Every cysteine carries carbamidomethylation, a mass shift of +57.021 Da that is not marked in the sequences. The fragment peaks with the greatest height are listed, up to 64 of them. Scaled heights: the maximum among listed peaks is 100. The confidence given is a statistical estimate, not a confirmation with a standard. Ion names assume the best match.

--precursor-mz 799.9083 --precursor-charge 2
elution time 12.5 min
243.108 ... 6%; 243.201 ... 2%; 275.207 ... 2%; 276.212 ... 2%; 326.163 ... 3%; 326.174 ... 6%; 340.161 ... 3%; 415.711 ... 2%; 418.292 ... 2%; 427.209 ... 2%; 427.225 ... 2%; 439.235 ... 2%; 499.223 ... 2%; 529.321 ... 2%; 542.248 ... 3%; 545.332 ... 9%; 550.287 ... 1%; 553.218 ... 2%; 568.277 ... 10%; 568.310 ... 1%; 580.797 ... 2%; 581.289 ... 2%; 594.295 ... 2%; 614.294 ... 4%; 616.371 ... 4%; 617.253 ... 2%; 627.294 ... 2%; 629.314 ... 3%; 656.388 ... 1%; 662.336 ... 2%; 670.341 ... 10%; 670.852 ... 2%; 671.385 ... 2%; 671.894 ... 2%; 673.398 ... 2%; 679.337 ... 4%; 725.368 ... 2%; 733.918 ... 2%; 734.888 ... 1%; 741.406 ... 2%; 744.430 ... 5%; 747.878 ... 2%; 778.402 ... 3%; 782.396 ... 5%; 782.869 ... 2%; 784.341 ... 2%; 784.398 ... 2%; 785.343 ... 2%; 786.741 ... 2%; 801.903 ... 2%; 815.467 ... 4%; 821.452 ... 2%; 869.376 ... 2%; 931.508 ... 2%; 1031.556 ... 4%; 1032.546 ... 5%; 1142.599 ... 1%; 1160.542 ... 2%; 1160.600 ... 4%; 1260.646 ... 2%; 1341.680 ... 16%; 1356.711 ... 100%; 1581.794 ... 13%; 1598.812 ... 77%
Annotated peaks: 275.21: y2; 545.33: y5; 673.40: y6; 744.43: y7; 815.47: y8; 1031.56: y10; 1160.60: y11; 580.80: y11^2; 1356.71: y13; 243.11: b2; 340.16: b3; 439.24: b4; 568.28: b5; 784.34: b7; 1142.60: y11-H2O; 670.34: y13-NH3^2; 1598.81: precursor; 542.25: int. PVETD
Sequences that fit: {"NQPVETDAAQQAAKK": "99%"}
Modifications: none
Calculated mass: 1597.8060 Da
Precursor error: -2.5 ppm
Bonds covered: 9 of 14
Protein: Uncharacterized protein (CCNA_03515, A0A0H3CCG4)
Protein positions: 2-16
Species: Caulobacter vibrioides
Neutral mass: 1597.802 Da

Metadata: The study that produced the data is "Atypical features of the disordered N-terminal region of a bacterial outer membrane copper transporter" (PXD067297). Sample species: Caulobacter vibrioides NA1000. enzyme=trypsin. Measured on timsTOF Pro.